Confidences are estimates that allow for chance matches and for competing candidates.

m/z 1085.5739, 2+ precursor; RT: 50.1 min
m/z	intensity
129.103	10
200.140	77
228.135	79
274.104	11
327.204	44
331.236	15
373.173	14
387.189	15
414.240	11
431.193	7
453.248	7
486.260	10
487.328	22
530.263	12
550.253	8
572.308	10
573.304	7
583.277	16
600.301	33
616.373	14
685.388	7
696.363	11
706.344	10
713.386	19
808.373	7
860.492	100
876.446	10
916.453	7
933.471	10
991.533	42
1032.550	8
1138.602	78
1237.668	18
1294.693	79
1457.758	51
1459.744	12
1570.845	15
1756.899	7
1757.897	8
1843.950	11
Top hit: NIVSGELYGVFMPFEGVAIK, near certain
Mass error: +7.0 ppm | Bonds covered: 13 of 19 | Protein match: DNA-binding protein, putative (DVU_0682, Q72E96) | Residues: 198-217 | Observed mass: 2169.133 Da | Residues whose order the peaks leave open: N1-I2, G5-E6, P13-F14, G16-V17, A18-K20
What each peak is: 129.103: y1-H2O, 200.140: a2, 228.135: b2, 274.104: int. SGE, 327.204: b3, 331.236: y3, 373.173: int. VSGE, 387.189: int. SGEL, 414.240: b4, 431.193: int. PFEG, 453.248: b5-H2O, 487.328: y5, 530.263: int. PFEGV, 572.308: a6, 583.277: b6-NH3, 600.301: b6, 616.373: y6, 685.388: a7, 696.363: b7-NH3, 713.386: b7, 860.492: y8, 876.446: b8, 916.453: b9-NH3, 933.471: b9, 991.533: y9, 1032.550: b10, 1138.602: y10, 1237.668: y11, 1294.693: y12, 1457.758: y13, 1570.845: y14, 1756.899: y16, 1757.897: y16 iso1, 1843.950: y17

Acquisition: Species in the dataset: Nitratidesulfovibrio vulgaris str. Hildenborough and Methanococcus maripaludis S2. Cleavage enzyme: trypsin. How were the spectra acquired? On Orbitrap Exploris 480, using HCD.